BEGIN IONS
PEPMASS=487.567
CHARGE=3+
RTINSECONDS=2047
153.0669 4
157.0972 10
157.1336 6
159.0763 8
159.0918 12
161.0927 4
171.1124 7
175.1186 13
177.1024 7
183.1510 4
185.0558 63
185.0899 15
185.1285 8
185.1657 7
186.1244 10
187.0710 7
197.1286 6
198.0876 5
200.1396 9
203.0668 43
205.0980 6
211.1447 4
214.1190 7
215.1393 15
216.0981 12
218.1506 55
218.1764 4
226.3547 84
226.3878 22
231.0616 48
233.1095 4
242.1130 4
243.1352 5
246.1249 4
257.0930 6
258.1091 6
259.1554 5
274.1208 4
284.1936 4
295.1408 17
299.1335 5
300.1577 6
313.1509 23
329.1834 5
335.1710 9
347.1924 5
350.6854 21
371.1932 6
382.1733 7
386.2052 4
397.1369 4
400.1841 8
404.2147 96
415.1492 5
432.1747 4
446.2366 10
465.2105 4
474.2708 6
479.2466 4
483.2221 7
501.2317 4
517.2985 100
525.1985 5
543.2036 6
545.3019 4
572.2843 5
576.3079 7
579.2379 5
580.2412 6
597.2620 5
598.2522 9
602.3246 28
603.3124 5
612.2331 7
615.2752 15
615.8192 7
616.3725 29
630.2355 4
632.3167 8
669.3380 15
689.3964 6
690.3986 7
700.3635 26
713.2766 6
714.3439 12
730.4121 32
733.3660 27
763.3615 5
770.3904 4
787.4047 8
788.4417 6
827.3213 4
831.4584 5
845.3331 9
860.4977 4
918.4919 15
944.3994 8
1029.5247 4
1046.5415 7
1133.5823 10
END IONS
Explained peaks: 159.0763: int GE-28 | 171.1124: int LG | 186.1244: int NV-28 | 187.0710: int GE | 198.0876: int SQ-18 | 200.1396: y2-18 | 203.0668: a2 | 214.1190: int NV | 216.0981: int SQ | 218.1506: y2 | 231.0616: b2 | 258.1091: int GEA | 259.1554: y5^2+ | 295.1408: int PSQ-18 | 300.1577: int LGE | 313.1509: int PSQ | 329.1834: y3-18 | 347.1924: y3 | 371.1932: int LGEA | 386.2052: y4-18 | 397.1369: b4-18 | 400.1841: int PSQS | 404.2147: y4 | 415.1492: b4 | 501.2317: int PSQST | 517.2985: y5 | 525.1985: b5-18 | 543.2036: b5 | 612.2331: b6-18 | 615.2752: int PSQSTN | 615.8192: y12^2+ | 616.3725: y6 | 630.2355: b6 | 713.2766: b7-18 | 730.4121: y7 | 827.3213: b8-18 | 831.4584: y8 | 845.3331: b8 | 918.4919: y9 | 944.3994: b9 | 1029.5247: y10-17 | 1046.5415: y10 | 1133.5823: y11
Suggested sequence: DDPSQSTNVLGEAK
How sure: high, 99%
Elemental formula: C59H97N17O26
Intensity explained: 53%
Species: Staphylococcus aureus

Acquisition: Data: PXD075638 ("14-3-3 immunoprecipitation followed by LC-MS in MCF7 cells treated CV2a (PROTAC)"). The sample analysed here came from Homo sapiens. The sample: strain: MCF7; material: cells; extract: pan-14-3-3 immunoprecipitation. Digestion of the proteins employed trypsin. Spectra were acquired by HCD fragmentation; the instrument was Orbitrap Exploris 480.